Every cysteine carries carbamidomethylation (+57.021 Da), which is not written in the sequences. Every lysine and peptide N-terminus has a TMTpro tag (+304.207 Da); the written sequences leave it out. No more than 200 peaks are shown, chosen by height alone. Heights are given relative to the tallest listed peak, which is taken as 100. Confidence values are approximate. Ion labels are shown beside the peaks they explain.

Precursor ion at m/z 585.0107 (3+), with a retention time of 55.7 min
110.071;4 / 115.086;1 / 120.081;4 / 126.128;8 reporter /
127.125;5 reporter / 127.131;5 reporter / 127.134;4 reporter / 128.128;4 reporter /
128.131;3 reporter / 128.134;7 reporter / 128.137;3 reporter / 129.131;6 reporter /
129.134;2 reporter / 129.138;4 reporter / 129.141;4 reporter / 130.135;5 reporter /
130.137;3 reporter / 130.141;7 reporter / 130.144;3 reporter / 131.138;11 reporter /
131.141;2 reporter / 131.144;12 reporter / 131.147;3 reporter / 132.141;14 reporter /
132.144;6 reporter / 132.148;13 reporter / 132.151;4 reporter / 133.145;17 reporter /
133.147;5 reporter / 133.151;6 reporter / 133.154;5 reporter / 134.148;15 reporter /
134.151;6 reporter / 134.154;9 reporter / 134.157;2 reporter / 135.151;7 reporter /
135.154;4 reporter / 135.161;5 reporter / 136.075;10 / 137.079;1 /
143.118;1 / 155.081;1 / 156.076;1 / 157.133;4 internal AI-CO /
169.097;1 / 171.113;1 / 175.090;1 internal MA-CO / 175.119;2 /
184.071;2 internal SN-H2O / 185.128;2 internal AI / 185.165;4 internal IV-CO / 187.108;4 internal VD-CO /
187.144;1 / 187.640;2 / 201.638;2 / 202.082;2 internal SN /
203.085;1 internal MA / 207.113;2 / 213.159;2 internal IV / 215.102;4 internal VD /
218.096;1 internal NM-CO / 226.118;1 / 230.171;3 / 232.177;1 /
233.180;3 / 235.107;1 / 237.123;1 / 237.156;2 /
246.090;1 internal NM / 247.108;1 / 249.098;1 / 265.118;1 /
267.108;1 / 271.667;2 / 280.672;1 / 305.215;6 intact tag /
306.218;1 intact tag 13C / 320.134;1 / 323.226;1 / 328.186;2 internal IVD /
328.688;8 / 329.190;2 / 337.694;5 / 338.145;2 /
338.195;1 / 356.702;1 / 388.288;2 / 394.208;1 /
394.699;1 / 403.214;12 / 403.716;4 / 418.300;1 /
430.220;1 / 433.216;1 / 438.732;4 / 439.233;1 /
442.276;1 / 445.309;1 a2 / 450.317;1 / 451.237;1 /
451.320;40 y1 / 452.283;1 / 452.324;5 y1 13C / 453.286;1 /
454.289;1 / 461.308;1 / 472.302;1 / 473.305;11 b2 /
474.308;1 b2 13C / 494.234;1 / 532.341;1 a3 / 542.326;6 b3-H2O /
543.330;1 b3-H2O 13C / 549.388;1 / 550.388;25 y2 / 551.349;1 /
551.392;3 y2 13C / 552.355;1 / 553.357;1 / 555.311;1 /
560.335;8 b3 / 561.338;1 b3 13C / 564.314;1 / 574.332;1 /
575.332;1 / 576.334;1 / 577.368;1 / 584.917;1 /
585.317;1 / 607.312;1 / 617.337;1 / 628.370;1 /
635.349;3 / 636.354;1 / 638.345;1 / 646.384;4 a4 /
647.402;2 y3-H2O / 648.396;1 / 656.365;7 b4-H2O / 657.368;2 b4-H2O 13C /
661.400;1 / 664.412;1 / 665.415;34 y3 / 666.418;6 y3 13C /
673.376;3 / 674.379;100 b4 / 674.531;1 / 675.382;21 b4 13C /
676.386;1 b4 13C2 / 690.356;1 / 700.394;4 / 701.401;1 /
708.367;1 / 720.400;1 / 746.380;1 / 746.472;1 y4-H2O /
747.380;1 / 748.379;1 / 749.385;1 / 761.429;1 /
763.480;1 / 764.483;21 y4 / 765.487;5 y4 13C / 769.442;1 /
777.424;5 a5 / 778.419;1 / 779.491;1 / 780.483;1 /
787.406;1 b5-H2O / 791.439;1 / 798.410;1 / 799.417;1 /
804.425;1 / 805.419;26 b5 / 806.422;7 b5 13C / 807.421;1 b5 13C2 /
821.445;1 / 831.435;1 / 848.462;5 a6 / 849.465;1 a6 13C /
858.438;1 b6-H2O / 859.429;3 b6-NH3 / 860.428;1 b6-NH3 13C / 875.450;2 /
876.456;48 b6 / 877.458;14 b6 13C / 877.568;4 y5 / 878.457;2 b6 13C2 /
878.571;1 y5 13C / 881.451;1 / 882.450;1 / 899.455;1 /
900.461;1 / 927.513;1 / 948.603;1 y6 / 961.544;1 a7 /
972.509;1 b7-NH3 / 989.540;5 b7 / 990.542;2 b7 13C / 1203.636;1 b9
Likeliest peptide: PASNMAIVDVK
How sure: confident, 99%
Molecular formula: C65[13C]14H135N15[15N]4O22S; Calculated mass: 1752.0101 Da; Intensity explained: 82%; Protein: Alpha-2-macroglobulin (A2M, Q7SIH1); Protein's organism: Bos taurus

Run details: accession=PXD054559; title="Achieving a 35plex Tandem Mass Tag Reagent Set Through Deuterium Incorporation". Sample source (organism): Homo sapiens. Sample details: material: cells. Protease used: trypsin. The method of fragmentation was HCD.